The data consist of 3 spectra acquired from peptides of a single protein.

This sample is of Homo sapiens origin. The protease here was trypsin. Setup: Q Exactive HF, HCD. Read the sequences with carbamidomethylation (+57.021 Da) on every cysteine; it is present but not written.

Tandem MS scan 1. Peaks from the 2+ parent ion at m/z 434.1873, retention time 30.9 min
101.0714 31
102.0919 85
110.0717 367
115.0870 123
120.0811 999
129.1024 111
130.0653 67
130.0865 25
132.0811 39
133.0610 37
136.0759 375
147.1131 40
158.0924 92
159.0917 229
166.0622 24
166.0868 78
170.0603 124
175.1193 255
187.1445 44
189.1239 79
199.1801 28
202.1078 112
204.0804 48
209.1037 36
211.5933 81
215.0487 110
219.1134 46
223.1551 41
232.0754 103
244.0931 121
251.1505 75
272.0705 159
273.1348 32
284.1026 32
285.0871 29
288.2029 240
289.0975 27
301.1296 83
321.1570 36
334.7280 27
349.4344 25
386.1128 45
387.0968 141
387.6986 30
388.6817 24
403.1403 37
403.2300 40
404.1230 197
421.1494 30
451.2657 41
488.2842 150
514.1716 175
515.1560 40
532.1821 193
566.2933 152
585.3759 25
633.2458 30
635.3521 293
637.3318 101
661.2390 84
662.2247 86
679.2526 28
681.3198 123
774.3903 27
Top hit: QCDQFVA (0.90)
Peaks accounted for: 120.0811 F immonium | 404.1230 b3 | 532.1821 b4 | 514.1716 b4-H2O | 272.0705 b2-NH3 | 387.0968 b3-NH3 | 662.2247 b5-NH3 | 661.2390 b5-H2O | 189.1239 y2 | 386.1128 b3-H2O | 515.1560 b4-NH3 | 101.0714 a1 | 679.2526 b5 | 289.0975 b2

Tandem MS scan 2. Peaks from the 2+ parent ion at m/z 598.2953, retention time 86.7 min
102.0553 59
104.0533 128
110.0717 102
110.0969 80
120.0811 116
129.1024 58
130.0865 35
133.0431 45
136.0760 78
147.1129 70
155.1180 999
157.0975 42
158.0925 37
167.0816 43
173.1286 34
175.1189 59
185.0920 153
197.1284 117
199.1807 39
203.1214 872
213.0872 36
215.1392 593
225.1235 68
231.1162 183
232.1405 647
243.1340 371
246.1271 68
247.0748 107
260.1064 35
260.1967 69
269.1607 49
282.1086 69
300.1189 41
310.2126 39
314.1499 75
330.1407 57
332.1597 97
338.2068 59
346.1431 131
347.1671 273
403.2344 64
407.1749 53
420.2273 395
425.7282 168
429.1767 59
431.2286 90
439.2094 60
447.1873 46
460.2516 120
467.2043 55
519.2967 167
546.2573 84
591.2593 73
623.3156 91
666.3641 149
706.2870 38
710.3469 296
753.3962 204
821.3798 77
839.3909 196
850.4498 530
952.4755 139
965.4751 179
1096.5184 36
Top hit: VMDPSFVCLK (0.99)
Peaks accounted for: 203.1214 a2 | 850.4498 y7 | 420.2273 y3 | 753.3962 y6 | 231.1162 b2 | 965.4751 y8 | 425.7282 y7 2+ | 519.2967 y4 | 666.3641 y5 | 346.1431 b3 | 104.0533 M immonium | 120.0811 F immonium | 332.1597 int PSF | 431.2286 int PSFV | 314.1499 int PSF-H2O | 591.2593 int PSFVC | 147.1129 y1 | 282.1086 int DPS-H2O | 260.1967 y2 | 129.1024 y1-H2O | 407.1749 int FVC | 447.1873 int DPSF | 133.0431 C(cam) immonium | 300.1189 int DPS | 1096.5184 y9 | 130.0865 y1-NH3

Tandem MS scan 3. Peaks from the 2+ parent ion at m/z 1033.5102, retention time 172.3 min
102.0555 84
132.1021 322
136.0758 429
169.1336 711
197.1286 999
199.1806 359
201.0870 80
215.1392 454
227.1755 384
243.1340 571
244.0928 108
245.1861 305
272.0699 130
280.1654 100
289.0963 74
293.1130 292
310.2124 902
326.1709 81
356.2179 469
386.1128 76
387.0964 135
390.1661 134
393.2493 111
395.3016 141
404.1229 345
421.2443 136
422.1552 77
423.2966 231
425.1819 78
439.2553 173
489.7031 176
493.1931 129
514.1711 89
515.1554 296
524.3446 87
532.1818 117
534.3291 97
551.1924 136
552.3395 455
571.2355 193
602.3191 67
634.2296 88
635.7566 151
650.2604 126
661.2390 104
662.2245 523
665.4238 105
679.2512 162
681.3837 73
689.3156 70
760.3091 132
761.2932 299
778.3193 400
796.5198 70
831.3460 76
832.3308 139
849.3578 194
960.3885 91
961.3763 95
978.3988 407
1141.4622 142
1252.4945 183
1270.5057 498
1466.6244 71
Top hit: QCDQFVAEYEPVLIEIL (0.99)
Peaks accounted for: 197.1286 int PV | 310.2124 int PVL | 169.1336 int PV-CO | 243.1340 int IE | 662.2245 b5-NH3 | 1270.5057 b10 | 356.2179 y3-H2O | 552.3395 int PVLIE | 215.1392 int IE-CO | 136.0758 Y immonium | 978.3988 b8 | 778.3193 b6 | 227.1755 y2-H2O | 404.1229 b3 | 132.1021 y1 | 245.1861 y2 | 761.2932 b6-NH3 | 515.1554 b4-NH3 | 293.1130 int EY | 423.2966 int PVLI | 849.3578 b7 | 1252.4945 b10-H2O | 439.2553 int EPVL | 679.2512 b5 | 1141.4622 b9 | 832.3308 b7-NH3 | 551.1924 int CDQF | 387.0964 b3-NH3 | 390.1661 int YEP | 760.3091 b6-H2O | 272.0699 b2-NH3 | 493.1931 int AEYE | 532.1818 b4 | 244.0928 int DQ | 665.4238 int PVLIEI | 661.2390 b5-H2O | 961.3763 b8-NH3 | 960.3885 b8-H2O | 514.1711 b4-H2O | 102.0555 E immonium | 326.1709 int EPV | 201.0870 int AE | 422.1552 int EYE | 386.1128 b3-H2O | 831.3460 b7-H2O | 289.0963 b2 | 1466.6244 b12 | 796.5198 y7

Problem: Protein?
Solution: Prosaposin (PSAP, P07602).

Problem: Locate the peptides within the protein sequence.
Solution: QCDQFVA (450-456), QCDQFVAEYEPVLIEIL (450-466), VMDPSFVCLK (469-478).

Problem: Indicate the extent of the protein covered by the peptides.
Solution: 27 of 524 residues; coverage 5%.